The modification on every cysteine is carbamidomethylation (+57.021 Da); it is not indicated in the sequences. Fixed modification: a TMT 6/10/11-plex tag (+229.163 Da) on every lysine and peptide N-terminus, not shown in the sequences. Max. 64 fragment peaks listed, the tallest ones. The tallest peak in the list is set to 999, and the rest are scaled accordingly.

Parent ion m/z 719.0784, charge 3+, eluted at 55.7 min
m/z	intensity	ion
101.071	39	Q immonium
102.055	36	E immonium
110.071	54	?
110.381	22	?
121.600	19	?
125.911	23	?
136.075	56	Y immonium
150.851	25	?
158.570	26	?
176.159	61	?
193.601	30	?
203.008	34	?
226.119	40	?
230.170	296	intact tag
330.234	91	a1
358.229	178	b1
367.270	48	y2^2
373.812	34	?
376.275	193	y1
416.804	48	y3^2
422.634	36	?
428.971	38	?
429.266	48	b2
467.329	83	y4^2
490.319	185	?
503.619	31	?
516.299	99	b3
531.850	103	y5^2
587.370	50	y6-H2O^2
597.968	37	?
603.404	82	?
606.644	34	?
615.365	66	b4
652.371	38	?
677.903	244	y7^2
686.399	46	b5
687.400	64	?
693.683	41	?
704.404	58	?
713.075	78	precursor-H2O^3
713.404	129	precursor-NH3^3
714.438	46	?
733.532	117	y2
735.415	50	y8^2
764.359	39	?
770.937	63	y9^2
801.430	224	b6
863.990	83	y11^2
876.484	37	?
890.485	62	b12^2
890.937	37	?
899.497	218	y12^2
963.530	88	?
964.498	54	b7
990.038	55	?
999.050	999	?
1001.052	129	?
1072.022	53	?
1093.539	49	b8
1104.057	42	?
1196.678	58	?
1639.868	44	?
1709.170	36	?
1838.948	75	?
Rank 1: QASVADYEETVKK
Certainty: high
Mods: only the fixed ones
Precursor error: -0.3 ppm
Intensity explained: 51%
Cleavages seen: 12 of 12
Source protein: aldehyde dehydrogenase (NAD(+)) (ALDH7A1, A0ABI7ZYH5)
Observed mass: 2154.213 Da
Order not fixed by the main ion series: none

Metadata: The sample was prepared from Felis catus. Recorded for this sample: material: kidney medulla. Digestion enzyme: trypsin. MS/MS acquired on Orbitrap Fusion Lumos.